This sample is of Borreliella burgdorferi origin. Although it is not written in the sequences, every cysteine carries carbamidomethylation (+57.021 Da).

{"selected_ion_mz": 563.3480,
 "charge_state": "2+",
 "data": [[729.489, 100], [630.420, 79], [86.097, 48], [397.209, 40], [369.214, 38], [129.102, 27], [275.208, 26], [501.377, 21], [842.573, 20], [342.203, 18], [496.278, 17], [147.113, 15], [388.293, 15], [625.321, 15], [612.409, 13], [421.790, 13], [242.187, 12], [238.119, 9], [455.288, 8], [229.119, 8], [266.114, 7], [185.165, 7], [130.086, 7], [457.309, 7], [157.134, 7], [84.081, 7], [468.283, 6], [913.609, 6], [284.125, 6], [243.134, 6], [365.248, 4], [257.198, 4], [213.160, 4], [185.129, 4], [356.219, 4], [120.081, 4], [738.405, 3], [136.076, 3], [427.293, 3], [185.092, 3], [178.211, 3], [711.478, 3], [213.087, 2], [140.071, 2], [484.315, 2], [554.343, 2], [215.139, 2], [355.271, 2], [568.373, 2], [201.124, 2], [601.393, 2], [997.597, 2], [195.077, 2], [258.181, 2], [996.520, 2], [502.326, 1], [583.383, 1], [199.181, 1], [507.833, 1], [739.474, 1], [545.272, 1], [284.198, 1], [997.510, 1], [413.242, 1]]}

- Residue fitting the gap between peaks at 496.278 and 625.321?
  Between the peaks lies a gap of 129.043, matching glutamate (E), for which the residue mass is 129.043.

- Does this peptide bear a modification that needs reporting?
  Yes, record acetylation on the N-terminus.

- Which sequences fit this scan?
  {"[Acetyl]-VPKEELIKK": "near certain, 99%"}

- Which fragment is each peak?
  immonium K-NH3 = 84.081; immonium L/I = 86.097; y1-H2O = 129.102; y1-NH3 = 130.086; y1 = 147.113; y2-H2O = 257.198; y2-NH3 = 258.181; y2 = 275.208; int. LIK = 355.271; int. ELI = 356.219; y3 = 388.293; a4 = 468.283; int. ELIK = 484.315; b4 = 496.278; y4 = 501.377; parent-H2O++ = 554.343; y5-H2O = 612.409; b5 = 625.321; y5 = 630.420; b6 = 738.405

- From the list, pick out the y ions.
  y1, y2, y3, y4 and y5.

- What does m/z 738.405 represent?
  m/z 738.405 corresponds to b6, i.e. the first 6 residues (VPKEEL), charge 1+.

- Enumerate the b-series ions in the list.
  b4, b5 and b6.